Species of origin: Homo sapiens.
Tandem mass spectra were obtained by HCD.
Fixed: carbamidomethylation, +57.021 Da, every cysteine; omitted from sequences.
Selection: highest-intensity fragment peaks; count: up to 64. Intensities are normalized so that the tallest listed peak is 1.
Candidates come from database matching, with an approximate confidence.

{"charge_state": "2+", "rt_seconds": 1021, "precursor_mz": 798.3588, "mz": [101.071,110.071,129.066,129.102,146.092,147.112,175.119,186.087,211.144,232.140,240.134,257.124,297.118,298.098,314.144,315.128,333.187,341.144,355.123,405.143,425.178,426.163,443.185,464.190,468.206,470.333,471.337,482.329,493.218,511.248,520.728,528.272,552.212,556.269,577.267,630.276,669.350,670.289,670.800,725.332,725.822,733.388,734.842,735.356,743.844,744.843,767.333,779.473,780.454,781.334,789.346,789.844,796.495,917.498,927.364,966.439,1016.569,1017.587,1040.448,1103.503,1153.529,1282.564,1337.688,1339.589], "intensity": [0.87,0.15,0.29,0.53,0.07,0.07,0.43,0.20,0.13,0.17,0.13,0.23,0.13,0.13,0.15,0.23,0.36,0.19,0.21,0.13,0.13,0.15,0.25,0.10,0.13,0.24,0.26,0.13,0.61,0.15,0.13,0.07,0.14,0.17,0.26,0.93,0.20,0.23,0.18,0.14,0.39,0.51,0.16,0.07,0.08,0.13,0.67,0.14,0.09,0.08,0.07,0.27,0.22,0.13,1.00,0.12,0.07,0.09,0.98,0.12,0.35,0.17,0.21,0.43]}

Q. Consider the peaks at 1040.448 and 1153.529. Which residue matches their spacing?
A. Gap of 113.081 observed, consistent with residue mass 113.084 for leucine or isoleucine (L/I).

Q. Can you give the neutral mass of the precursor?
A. Multiplying (m/z − 1.00728) by 2 gives a neutral mass of 1594.703 Da.

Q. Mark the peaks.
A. 175.12 y1; 232.14 y2; 333.19 y3; 493.22 y4; 630.28 y5; 767.33 y6; 927.36 y7; 464.19 y7^2; 1040.45 y8; 520.73 y8^2; 1153.53 y9; 577.27 y9^2; 1282.56 y10; 1339.59 y11; 129.07 b2; 257.12 b3; 314.14 b4; 443.19 b5; 556.27 b6; 669.35 b7; 966.44 b9; 1103.50 b10; 725.33 y12-18^2; 725.82 y12-17^2; 297.12 b4-17; 425.18 b5-18; 426.16 b5-17; 101.07 a2; 789.35 prec-18^2; 789.84 prec-17^2; 186.09 internal QG; 298.10 internal CH; 315.13 internal QGE; 110.07 imm H

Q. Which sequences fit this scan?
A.
  GAQGEILCHHCTGR	99%

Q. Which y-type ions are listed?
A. y1, y2, y3, y4, y5, y6, y7, y8, y9, y10 and y11.